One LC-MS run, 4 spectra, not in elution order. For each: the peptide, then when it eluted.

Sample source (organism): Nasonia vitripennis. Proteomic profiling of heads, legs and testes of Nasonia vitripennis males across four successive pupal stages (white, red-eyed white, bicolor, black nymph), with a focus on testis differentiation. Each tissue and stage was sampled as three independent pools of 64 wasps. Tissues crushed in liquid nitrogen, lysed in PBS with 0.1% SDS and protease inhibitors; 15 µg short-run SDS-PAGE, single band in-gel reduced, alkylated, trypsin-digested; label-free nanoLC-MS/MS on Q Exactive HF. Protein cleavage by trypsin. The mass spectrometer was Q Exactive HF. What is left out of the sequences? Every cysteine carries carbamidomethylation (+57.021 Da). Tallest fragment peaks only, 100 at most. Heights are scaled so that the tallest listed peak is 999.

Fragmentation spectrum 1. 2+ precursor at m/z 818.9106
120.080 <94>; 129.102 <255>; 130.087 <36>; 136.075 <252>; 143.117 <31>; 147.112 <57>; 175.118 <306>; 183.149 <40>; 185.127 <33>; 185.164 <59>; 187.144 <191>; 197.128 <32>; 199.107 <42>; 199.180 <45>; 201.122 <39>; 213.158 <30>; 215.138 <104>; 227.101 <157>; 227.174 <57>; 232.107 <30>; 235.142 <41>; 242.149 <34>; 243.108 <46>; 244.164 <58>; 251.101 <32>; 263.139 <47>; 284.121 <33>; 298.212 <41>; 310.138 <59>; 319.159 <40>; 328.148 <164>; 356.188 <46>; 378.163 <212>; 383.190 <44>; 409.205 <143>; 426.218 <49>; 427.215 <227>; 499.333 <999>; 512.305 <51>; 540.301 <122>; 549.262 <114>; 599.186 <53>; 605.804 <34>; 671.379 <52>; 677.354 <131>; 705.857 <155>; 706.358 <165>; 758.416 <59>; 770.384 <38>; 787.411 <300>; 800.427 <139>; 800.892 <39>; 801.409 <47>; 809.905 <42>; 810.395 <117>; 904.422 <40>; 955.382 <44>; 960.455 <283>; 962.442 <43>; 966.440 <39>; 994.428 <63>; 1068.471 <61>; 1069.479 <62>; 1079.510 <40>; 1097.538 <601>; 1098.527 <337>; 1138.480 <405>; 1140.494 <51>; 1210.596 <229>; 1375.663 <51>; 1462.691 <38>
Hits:
#1 PETVIHCEGDPVKR, 0.99
What each peak is:
y1: 175.118
internal VI-28: 185.164
internal PV: 197.128
a2: 199.107
internal TV: 201.122
internal VI: 213.158
b2: 227.101
b3-18: 310.138
b3: 328.148
b4-18: 409.205
b4: 427.215
y4: 499.333
a5: 512.305
b5: 540.301
y9(2+): 549.262
y10(2+): 605.804
y6: 671.379
b6: 677.354
y12(2+): 705.857
y12(2+) isotope: 706.358
y13(2+): 770.384
y7: 800.427
precursor-18(2+): 809.905
precursor-17(2+): 810.395
y8: 960.455
b8: 966.440
y9-18: 1079.510
b10: 1138.480
y10: 1210.596
b13: 1462.691
RT (min): 69.5

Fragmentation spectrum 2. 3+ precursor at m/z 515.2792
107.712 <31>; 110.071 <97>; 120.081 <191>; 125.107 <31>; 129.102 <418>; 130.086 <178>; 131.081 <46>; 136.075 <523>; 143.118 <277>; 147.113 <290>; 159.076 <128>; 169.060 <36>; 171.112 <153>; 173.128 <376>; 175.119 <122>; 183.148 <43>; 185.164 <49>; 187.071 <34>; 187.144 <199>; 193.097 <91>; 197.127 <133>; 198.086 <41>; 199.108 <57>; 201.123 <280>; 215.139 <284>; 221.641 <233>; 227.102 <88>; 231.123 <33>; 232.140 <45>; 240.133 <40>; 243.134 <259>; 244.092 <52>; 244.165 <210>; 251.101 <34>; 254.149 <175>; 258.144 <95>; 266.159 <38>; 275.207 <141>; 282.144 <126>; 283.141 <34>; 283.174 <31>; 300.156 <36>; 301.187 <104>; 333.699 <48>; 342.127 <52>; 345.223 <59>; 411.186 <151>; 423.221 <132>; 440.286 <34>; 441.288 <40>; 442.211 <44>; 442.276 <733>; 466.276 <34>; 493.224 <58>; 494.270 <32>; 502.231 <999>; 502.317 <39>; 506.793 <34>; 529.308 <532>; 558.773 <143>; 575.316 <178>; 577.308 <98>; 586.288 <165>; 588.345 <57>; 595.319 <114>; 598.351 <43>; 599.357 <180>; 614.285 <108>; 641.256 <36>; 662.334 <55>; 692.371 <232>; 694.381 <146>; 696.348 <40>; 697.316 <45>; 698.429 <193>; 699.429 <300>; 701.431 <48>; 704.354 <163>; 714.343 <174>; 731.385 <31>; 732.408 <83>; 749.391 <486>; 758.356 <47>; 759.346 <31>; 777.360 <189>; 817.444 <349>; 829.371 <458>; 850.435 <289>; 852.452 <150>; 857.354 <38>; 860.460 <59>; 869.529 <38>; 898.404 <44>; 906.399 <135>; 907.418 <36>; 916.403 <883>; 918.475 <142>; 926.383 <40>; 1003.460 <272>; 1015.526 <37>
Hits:
#1 KHDITVTGYSPLGR, 0.99
What each peak is:
imm H: 110.071
imm Y: 136.075
y1: 175.119
y4(2+): 221.641
y2: 232.140
internal VTG-18: 240.133
internal VTG: 258.144
b2: 266.159
y3: 345.223
y4: 442.276
a4: 466.276
b4: 494.270
y5: 529.308
b5-18: 577.308
b5: 595.319
y6: 692.371
b6: 694.381
y7-18: 731.385
y7: 749.391
y8: 850.435
b8: 852.452
b9: 1015.526
RT (min): 37.0

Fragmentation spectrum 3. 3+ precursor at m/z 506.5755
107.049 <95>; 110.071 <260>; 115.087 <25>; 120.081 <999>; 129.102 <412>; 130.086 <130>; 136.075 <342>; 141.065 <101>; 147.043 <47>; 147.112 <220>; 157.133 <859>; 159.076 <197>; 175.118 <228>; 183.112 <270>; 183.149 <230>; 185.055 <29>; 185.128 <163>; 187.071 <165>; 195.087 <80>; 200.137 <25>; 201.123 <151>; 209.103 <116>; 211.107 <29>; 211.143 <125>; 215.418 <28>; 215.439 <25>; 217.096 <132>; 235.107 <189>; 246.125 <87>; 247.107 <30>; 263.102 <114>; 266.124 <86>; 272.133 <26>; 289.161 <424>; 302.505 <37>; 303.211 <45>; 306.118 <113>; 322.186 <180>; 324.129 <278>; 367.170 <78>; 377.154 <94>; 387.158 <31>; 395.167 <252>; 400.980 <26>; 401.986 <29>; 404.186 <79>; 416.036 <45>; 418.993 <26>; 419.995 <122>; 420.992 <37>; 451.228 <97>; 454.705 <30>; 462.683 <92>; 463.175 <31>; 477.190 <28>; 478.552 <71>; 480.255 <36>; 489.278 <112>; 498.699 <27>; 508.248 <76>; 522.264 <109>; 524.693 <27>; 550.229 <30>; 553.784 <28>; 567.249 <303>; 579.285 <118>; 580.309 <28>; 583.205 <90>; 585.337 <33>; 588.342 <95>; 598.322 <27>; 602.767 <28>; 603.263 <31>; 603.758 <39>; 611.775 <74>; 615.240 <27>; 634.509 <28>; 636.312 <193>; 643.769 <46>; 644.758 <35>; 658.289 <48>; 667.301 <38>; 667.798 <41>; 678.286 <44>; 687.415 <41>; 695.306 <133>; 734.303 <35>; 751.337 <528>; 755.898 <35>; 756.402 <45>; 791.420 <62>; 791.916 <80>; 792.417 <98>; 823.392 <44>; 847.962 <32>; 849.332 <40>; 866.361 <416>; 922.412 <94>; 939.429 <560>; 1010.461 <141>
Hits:
#1 AIEGHAPFQYDNR, 0.99
What each peak is:
imm H: 110.071
imm F: 120.081
imm Y: 136.075
a2: 157.133
internal EG-28: 159.076
y1: 175.118
b2: 185.128
internal EG: 187.071
internal GH: 195.087
internal HA: 209.103
internal GHA: 266.124
y2-17: 272.133
y2: 289.161
internal EGH-18: 306.118
internal EGH: 324.129
y3-17: 387.158
internal EGHA: 395.167
y3: 404.186
a5: 480.255
b5: 508.248
y4-17: 550.229
y4: 567.249
b6: 579.285
y10(2+): 602.767
y11-18(2+): 658.289
y11(2+): 667.301
y11(2+) isotope: 667.798
y5-17: 678.286
y5: 695.306
b8: 823.392
y7-17: 922.412
y7: 939.429
y8: 1010.461
RT (min): 35.4

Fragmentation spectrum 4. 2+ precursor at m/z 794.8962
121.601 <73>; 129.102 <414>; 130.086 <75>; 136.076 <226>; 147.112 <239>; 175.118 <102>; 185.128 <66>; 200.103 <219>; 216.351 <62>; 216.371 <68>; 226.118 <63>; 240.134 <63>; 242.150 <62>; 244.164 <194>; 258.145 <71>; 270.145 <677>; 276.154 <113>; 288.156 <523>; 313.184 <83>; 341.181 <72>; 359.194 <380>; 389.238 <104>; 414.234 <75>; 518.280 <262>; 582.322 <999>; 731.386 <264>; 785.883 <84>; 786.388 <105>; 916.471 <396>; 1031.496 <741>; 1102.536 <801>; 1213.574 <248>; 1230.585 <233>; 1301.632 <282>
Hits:
#1 SSLAQAN[Deamidated]GQNVELEK, 0.99
What each peak is:
y1-18: 129.102
y1-17: 130.086
y1: 147.112
internal LA: 185.128
internal AQ: 200.103
y2-18: 258.145
b3-18: 270.145
y2: 276.154
b3: 288.156
internal LAQ: 313.184
b4-18: 341.181
b4: 359.194
y3: 389.238
y4: 518.280
y6: 731.386
precursor-18(2+): 785.883
precursor-17(2+): 786.388
y8: 916.471
y9: 1031.496
y10: 1102.536
y11-17: 1213.574
y11: 1230.585
y12: 1301.632
RT (min): 38.1